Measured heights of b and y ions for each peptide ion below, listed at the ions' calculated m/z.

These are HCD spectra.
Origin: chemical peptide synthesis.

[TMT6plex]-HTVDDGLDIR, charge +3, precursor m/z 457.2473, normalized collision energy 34
175.119(18) <y1>;
184.118(10) <b1 2+>;
234.642(19) <b2 2+>;
284.176(3) <b3 2+>;
288.203(100) <y2>;
341.690(13) <b4 2+>;
367.229(43) <b1>;
399.203(7) <b5 2+>;
403.230(16) <y3>;
427.714(10) <b6 2+>;
468.277(36) <b2>;
516.314(3) <y4>;
541.769(1) <b8 2+>;
567.345(10) <b3>;
573.336(26) <y5>;
682.372(4) <b4>;
688.362(18) <y6>;
797.399(3) <b5>;
803.389(38) <y7>;
854.421(8) <b6>;
902.458(3) <y8>

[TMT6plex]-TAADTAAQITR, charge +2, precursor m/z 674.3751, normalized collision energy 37
175.119(43) <y1>;
276.167(5) <y2>;
331.218(21) <b1>;
389.251(5) <y3>;
402.255(16) <b2>;
473.292(10) <b3>;
517.309(4) <y4>;
588.319(53) <b4>;
659.383(9) <y6>;
689.367(23) <b5>;
760.431(100) <y7>;
831.441(42) <b7>;
875.458(13) <y8>;
946.495(20) <y9>;
959.500(36) <b8>;
1017.532(31) <y10>;
1072.584(8) <b9>;
1173.631(12) <b10>

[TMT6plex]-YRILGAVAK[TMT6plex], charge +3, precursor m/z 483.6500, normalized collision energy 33
275.171(16) <b2 2+>;
376.276(45) <y1>;
416.766(11) <b5 2+>;
447.313(100) <y2>;
452.284(12) <b6 2+>;
501.819(14) <b7 2+>;
546.381(26) <y3>;
617.418(13) <y4>;
674.440(33) <y5>;
787.524(9) <y6>;
903.561(10) <b6>;
1002.630(7) <b7>;
1073.667(7) <b8>

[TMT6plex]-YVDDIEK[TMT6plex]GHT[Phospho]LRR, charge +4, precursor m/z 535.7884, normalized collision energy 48
166.114(3) <y2 2+>;
175.119(98) <y1>;
209.111(5) <y4 3+>;
222.656(14) <y3 2+>;
331.220(3) <y2>;
393.234(60) <b1>;
444.304(13) <y3>;
492.302(29) <b2>;
607.329(49) <b3>;
661.374(14) <b7 2+>;
689.885(7) <b8 2+>;
722.356(100) <b4>;
835.440(8) <b5>;
964.482(7) <b6>

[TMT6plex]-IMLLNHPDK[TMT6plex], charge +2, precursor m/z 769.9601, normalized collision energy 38
343.254(46) <b1>;
363.211(2) <y4 2+>;
376.276(76) <y1>;
474.295(52) <b2>;
491.303(9) <y2>;
582.326(3) <b8 2+>;
587.379(45) <b3>;
588.355(100) <y3>;
598.837(3) <y8 2+>;
700.463(31) <b4>;
725.414(14) <y4>;
814.506(43) <b5>;
839.457(12) <y5>;
951.565(20) <b6>;
952.541(14) <y6>;
1065.625(5) <y7>;
1163.644(8) <b8>;
1196.666(8) <y8>

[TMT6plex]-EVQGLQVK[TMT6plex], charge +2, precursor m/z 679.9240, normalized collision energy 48
359.213(100) <b1>;
376.276(37) <y1>;
458.281(30) <b2>;
475.344(17) <y2>;
586.340(27) <b3>;
603.403(8) <y3>;
643.361(38) <b4>;
716.487(3) <y4>;
756.445(15) <b5>;
773.508(9) <y5>;
884.504(11) <b6>;
901.567(2) <y6>;
1000.635(1) <y7>